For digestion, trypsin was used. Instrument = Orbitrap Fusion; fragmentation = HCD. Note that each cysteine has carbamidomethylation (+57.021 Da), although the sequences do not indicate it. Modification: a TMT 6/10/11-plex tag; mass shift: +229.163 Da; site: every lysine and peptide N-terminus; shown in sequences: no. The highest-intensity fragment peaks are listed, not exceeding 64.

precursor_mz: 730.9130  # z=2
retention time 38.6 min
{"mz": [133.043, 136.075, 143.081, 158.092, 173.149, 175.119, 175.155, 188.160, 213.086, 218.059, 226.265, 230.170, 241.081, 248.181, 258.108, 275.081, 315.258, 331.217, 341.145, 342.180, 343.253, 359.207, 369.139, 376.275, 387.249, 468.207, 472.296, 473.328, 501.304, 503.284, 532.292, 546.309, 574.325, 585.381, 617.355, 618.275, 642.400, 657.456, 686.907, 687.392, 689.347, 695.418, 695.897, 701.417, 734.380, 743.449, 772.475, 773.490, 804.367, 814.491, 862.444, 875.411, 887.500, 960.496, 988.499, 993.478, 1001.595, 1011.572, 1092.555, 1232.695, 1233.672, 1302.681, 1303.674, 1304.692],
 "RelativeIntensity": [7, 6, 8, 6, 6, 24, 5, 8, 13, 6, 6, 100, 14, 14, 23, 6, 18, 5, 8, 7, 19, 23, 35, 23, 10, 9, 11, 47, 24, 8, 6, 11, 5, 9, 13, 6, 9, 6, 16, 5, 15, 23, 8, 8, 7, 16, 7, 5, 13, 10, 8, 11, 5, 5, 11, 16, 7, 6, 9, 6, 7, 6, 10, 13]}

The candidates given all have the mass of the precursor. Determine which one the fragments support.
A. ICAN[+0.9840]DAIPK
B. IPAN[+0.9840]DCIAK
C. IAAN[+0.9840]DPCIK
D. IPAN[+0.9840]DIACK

Select A (ICAN[+0.9840]DAIPK). Matched b and y ions per candidate: 10 for A, 2 for B, 2 for C and 2 for D.

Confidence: very strong
Identified fragments: 376.275: y1, 473.328: y2, 772.475: y5, 887.500: y6, 343.253: b1, 503.284: b2, 574.325: b3, 689.347: b4, 875.411: b6, 988.499: b7, 315.258: a1, 960.496: a7, 133.043: imm. C(cam), 230.170: tag ion